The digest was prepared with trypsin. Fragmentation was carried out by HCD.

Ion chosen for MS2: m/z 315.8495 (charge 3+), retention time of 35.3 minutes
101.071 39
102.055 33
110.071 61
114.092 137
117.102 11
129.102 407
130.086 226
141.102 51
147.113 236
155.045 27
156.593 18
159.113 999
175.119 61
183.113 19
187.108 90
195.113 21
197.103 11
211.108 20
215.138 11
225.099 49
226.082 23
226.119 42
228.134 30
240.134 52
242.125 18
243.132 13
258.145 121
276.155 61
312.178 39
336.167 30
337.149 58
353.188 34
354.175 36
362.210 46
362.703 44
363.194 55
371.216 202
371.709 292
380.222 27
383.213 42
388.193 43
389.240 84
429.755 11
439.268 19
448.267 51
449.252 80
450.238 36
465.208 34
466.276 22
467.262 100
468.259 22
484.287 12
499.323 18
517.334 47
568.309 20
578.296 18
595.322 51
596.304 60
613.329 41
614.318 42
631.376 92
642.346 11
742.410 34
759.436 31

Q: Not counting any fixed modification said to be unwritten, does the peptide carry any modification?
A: No, nothing to report.

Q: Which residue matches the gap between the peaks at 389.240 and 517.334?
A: Peak-to-peak difference 128.094; matches lysine (K), residue mass 128.095.

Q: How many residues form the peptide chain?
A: Number of residues: 8.

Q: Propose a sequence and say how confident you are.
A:
- SVQNKLEK - 99%

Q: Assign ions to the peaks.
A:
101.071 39 imm. Q
102.055 33 imm. E
110.071 61 ?
114.092 137 ?
117.102 11 ?
129.102 407 y1-H2O
130.086 226 y1-NH3
141.102 51 ?
147.113 236 y1
155.045 27 ?
156.593 18 ?
159.113 999 a2
175.119 61 ?
183.113 19 ?
187.108 90 b2
195.113 21 ?
197.103 11 ?
211.108 20 ?
215.138 11 LE-CO internal
225.099 49 ?
226.082 23 ?
226.119 42 ?
228.134 30 VQ internal
240.134 52 ?
242.125 18 ?
243.132 13 LE internal
258.145 121 y2-H2O
276.155 61 y2
312.178 39 ?
336.167 30 ?
337.149 58 ?
353.188 34 ?
354.175 36 ?
362.210 46 ?
362.703 44 ?
363.194 55 ?
371.216 202 y6-H2O²⁺
371.709 292 y6-NH3²⁺
380.222 27 y6²⁺
383.213 42 ?
388.193 43 ?
389.240 84 y3
429.755 11 y7²⁺
439.268 19 ?
448.267 51 ?
449.252 80 ?
450.238 36 ?
465.208 34 ?
466.276 22 ?
467.262 100 ?
468.259 22 ?
484.287 12 QNKL internal
499.323 18 y4-H2O
517.334 47 y4
568.309 20 ?
578.296 18 ?
595.322 51 ?
596.304 60 ?
613.329 41 ?
614.318 42 ?
631.376 92 y5
642.346 11 ?
742.410 34 y6-NH3
759.436 31 y6